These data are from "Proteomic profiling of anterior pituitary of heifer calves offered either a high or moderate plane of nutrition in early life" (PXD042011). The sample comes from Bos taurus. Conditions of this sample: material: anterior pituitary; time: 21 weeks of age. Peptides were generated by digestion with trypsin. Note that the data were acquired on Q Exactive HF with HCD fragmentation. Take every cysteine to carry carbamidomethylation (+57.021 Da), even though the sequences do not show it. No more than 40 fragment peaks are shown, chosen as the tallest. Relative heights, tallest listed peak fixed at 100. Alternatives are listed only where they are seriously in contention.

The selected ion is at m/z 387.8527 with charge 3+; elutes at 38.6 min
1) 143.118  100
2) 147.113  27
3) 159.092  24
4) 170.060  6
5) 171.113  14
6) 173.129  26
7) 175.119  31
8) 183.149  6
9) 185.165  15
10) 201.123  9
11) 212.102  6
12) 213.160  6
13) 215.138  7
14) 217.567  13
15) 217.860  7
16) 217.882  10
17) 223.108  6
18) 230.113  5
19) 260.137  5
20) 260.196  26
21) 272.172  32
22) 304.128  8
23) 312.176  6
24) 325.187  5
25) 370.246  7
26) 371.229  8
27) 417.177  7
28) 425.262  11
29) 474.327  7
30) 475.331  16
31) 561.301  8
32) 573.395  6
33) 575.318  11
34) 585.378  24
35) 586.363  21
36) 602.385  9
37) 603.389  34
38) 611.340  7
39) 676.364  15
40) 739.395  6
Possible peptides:
1. DGSYGAWLHR | high
Formula: C52H72N16O15
Calculated mass: 1160.5363 Da
Error: -0.0 ppm
Bonds covered: 5 of 9
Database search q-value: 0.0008
Identified fragments: immonium W = 159.092, y1 = 175.119, y2 = 312.176, y3 = 425.262, y4 = 611.340, y6 = 739.395